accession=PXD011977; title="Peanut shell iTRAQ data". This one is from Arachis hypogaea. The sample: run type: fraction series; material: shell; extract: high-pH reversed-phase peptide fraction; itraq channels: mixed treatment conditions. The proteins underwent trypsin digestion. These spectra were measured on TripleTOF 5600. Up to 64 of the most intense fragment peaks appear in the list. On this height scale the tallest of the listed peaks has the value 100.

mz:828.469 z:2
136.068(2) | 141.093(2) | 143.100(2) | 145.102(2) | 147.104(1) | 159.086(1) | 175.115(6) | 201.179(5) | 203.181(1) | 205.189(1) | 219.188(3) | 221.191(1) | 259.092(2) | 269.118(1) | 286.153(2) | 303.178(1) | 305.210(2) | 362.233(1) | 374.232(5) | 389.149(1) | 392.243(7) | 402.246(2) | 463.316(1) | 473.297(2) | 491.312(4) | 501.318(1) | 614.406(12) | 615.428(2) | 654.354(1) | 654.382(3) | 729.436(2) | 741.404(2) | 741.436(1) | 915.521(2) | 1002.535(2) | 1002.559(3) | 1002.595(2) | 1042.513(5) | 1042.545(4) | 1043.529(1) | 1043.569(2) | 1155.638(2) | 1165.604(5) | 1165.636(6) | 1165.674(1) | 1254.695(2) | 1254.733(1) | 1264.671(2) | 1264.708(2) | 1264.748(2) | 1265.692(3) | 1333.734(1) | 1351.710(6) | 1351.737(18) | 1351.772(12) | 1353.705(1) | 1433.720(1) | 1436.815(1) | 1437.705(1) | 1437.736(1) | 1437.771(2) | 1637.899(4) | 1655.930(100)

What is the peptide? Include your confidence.
- (itraq8)-SVYSWDIVVQR (confident)

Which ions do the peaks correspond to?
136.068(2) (unassigned) | 141.093(2) (unassigned) | 143.100(2) (unassigned) | 145.102(2) (unassigned) | 147.104(1) (unassigned) | 159.086(1) (unassigned) | 175.115(6) (unassigned) | 201.179(5) (unassigned) | 203.181(1) (unassigned) | 205.189(1) (unassigned) | 219.188(3) (unassigned) | 221.191(1) (unassigned) | 259.092(2) (unassigned) | 269.118(1) (unassigned) | 286.153(2) (y2-NH3) | 303.178(1) (y2) | 305.210(2) (unassigned) | 362.233(1) (unassigned) | 374.232(5) (unassigned) | 389.149(1) (unassigned) | 392.243(7) (b1) | 402.246(2) (y3) | 463.316(1) (a2) | 473.297(2) (b2-H2O) | 491.312(4) (b2) | 501.318(1) (y4) | 614.406(12) (y5) | 615.428(2) (unassigned) | 654.354(1) (unassigned) | 654.382(3) (b3) | 729.436(2) (y6) | 741.404(2) (b4) | 741.436(1) (unassigned) | 915.521(2) (y7) | 1002.535(2) (y8) | 1002.559(3) (unassigned) | 1002.595(2) (unassigned) | 1042.513(5) (b6) | 1042.545(4) (unassigned) | 1043.529(1) (unassigned) | 1043.569(2) (unassigned) | 1155.638(2) (unassigned) | 1165.604(5) (y9) | 1165.636(6) (unassigned) | 1165.674(1) (unassigned) | 1254.695(2) (unassigned) | 1254.733(1) (unassigned) | 1264.671(2) (y10) | 1264.708(2) (unassigned) | 1264.748(2) (unassigned) | 1265.692(3) (unassigned) | 1333.734(1) (unassigned) | 1351.710(6) (unassigned) | 1351.737(18) (unassigned) | 1351.772(12) (unassigned) | 1353.705(1) (unassigned) | 1433.720(1) (unassigned) | 1436.815(1) (unassigned) | 1437.705(1) (unassigned) | 1437.736(1) (unassigned) | 1437.771(2) (unassigned) | 1637.899(4) (unassigned) | 1655.930(100) (unassigned)

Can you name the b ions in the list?
b1, b2, b3, b4 and b6.

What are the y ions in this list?
y2, y3, y4, y5, y6, y7, y8, y9 and y10.